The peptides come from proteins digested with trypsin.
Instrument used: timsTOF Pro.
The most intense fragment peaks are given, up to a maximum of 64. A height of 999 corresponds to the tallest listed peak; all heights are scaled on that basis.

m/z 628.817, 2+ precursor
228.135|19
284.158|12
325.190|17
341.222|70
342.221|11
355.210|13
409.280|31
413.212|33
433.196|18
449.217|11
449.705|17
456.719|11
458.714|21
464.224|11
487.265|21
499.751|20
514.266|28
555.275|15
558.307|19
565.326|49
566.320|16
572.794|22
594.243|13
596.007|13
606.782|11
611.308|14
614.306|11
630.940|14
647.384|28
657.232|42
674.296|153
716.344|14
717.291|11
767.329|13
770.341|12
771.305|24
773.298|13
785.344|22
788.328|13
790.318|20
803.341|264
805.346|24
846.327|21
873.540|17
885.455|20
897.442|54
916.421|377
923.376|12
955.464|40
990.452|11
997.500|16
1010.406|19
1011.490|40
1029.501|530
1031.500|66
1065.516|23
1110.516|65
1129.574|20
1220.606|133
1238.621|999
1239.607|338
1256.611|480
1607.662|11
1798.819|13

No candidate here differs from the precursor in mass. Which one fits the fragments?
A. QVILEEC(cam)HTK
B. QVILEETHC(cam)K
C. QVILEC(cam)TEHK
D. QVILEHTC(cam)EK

C
The matched b and y ions number 8 for A, 8 for B, 10 for C and 8 for D.

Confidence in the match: 99%
Fragment annotation: [(413.21, "y3"), (514.27, "y4"), (674.30, "y5"), (803.34, "y6"), (916.42, "y7"), (458.71, "y7++"), (1029.50, "y8"), (228.14, "b2"), (341.22, "b3"), (1110.52, "b9"), (449.71, "y7-H2O++"), (1011.49, "y8-H2O"), (565.33, "b5-H2O"), (566.32, "b5-NH3"), (955.46, "b8-H2O")]